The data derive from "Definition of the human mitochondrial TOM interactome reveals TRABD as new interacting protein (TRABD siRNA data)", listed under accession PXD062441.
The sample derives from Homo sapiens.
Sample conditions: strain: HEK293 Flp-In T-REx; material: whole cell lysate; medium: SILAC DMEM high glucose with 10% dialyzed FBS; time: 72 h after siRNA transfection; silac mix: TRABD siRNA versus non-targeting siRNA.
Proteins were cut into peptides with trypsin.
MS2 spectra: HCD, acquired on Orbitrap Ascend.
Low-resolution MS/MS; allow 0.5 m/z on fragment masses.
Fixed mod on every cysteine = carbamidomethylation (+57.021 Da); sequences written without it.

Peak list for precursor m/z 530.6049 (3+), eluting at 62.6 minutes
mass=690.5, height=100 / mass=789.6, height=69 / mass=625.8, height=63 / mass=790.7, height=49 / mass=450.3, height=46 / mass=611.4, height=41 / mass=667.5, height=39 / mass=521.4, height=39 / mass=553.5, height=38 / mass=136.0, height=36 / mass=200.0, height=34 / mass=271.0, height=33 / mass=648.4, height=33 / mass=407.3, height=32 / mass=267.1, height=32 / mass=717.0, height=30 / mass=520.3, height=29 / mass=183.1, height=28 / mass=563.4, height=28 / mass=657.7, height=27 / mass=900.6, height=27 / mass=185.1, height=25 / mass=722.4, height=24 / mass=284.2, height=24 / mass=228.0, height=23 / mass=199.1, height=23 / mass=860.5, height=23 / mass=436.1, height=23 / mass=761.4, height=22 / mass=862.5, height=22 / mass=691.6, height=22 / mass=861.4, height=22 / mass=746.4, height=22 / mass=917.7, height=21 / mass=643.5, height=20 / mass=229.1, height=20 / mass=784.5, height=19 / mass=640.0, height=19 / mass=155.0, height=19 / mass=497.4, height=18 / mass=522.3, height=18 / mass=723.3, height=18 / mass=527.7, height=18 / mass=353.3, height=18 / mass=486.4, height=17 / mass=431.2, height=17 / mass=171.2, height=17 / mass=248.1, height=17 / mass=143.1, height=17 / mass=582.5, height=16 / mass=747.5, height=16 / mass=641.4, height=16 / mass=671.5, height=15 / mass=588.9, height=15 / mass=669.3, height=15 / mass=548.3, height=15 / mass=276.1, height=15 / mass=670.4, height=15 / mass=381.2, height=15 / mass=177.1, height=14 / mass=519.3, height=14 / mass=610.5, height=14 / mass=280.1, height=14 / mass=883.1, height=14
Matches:
  FFCFQVLEHQVK[Label:13C(6)15N(2)]	possible, 40%
Observed mass: 1588.793 Da
Matched peaks: 155.0 -> y1, 267.1 -> a2, 381.2 -> y6++, 431.2 -> y7++, 519.3 -> y4, 648.4 -> y5, 761.4 -> y6, 860.5 -> y7